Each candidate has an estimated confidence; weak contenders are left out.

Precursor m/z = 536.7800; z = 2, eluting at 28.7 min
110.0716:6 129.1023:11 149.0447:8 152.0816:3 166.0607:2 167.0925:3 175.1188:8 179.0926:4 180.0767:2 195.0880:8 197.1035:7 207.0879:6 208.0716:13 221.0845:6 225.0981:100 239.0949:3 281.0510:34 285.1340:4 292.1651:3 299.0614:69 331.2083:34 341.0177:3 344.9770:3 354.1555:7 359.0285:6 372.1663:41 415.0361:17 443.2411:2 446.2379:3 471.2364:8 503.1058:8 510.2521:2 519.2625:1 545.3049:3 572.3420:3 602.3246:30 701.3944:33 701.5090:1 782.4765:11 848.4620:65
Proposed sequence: SHFVGVDGVR
Probability correct: 99%
Molecular formula: C47H73N15O14 | Calculated monoisotopic mass: 1071.5461 Da | Matched intensity: 61% | Neutral mass: 1071.545 Da
Labelled peaks: b2 225.0981, y8 848.4620, b3 372.1663, y3 331.2083, y7 701.3944, y6 602.3246, b4 471.2364, y1 175.1188, b3-H2O 354.1555, a2 197.1035, imm H 110.0716, b2-H2O 207.0879, internal HF 285.1340, y4 446.2379, y5 545.3049, a4 443.2411

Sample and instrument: Taxonomy: Homo sapiens. Note that fragmentation was by HCD.